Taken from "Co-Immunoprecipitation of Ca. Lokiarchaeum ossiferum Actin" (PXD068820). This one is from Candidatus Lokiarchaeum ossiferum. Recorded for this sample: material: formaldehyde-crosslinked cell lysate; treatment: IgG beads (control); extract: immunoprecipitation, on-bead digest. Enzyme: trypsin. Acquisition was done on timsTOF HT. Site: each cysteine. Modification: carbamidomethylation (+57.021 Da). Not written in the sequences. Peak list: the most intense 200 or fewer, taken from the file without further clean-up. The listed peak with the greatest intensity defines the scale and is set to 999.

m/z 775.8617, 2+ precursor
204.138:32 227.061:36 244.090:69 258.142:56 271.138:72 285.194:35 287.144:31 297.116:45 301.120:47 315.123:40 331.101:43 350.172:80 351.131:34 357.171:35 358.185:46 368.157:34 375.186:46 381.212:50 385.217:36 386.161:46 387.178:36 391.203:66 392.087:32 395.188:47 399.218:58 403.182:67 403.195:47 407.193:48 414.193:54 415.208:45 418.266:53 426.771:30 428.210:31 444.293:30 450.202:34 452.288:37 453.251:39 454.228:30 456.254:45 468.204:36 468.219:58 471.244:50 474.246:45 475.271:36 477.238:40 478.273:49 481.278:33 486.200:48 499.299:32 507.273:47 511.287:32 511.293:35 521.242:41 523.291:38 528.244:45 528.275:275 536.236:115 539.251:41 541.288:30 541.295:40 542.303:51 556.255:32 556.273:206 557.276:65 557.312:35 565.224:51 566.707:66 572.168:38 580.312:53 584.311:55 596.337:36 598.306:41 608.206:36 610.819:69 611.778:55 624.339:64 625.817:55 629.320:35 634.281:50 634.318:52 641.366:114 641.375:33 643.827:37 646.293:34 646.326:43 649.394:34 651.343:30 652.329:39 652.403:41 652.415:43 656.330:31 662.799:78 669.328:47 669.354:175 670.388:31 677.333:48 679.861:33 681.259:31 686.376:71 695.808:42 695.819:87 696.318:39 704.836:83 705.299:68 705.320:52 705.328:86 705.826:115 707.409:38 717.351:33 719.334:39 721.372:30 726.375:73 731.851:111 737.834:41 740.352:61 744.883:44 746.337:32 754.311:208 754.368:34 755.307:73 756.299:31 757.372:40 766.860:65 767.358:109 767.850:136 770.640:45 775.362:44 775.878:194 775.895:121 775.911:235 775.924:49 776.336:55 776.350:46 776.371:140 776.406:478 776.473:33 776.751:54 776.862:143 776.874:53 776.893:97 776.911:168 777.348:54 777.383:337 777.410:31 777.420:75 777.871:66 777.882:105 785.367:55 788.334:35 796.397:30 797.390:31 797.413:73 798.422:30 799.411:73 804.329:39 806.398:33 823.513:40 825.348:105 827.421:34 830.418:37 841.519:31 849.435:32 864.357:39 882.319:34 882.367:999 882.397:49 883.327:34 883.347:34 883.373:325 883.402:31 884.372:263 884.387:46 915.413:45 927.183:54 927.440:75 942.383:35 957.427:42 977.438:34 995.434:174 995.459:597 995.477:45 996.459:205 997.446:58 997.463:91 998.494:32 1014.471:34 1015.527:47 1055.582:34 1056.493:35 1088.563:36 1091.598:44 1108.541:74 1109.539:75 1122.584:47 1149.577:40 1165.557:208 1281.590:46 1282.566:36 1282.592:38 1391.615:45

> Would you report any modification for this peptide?
No, none.

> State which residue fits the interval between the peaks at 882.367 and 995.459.
Spacing 113.092 -> leucine or isoleucine (L/I), residue mass 113.084.

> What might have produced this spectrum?
AAQDGLLGASMEMEK
Estimated confidence: high, 99%

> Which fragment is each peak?
244.090 [int QD], 258.142 [y2-18], 271.138 [b3], 368.157 [b4-18], 386.161 [b4], 407.193 [y3], 528.275 [a6], 536.236 [y4], 539.251 [b6-17], 556.273 [b6], 557.276 [b6 13C], 651.343 [b7-18], 652.329 [b7-17], 669.354 [b7], 695.819 [y13-18^2], 696.318 [y13-18^2 13C], 704.836 [y13^2], 726.375 [b8], 740.352 [y14^2], 754.311 [y6], 766.860 [parent-18^2], 767.358 [parent-17^2], 797.413 [b9], 798.422 [b9 13C], 825.348 [y7], 864.357 [y8-18], 882.367 [y8], 977.438 [y9-18], 995.459 [y9], 996.459 [y9 13C], 997.463 [y9 13C2], 1108.541 [y10], 1109.539 [y10 13C], 1165.557 [y11], 1391.615 [y13-17]